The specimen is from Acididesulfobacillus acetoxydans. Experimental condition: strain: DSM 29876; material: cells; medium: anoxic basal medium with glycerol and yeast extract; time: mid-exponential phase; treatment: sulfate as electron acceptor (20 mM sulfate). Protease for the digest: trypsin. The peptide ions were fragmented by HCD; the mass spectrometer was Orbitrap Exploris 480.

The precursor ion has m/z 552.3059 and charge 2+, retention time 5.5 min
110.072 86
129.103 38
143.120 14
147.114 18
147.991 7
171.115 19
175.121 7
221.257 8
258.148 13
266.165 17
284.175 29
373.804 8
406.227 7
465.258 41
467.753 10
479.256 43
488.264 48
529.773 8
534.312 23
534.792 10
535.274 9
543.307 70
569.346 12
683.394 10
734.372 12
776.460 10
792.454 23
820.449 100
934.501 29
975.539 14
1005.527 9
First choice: GLRIEGGHHK
Confidence: 90%
Alternative assignments: -
Chemical formula: C47H78N18O13
Precursor error: -2.1 ppm
Share of listed intensity explained: 65%
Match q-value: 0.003
From protein: UPF0251 protein DEACI_1024 (DEACI_1024, A0A8S0WWQ1)
Position in protein: 86-95
Organism: Acididesulfobacillus acetoxydans
Order taken from the database: G1-L2, R3-E5
What each peak is: 820.45 b8+, 110.07 imm. H, 543.31 p-H2O++, 479.26 b9++, 129.10 y1-H2O+, 284.18 y2+, 792.45 a8+, 171.12 b2+, 147.11 y1+, 266.17 y2-H2O+, 143.12 a2+, 569.35 b5+, 683.39 b7+, 535.27 y5+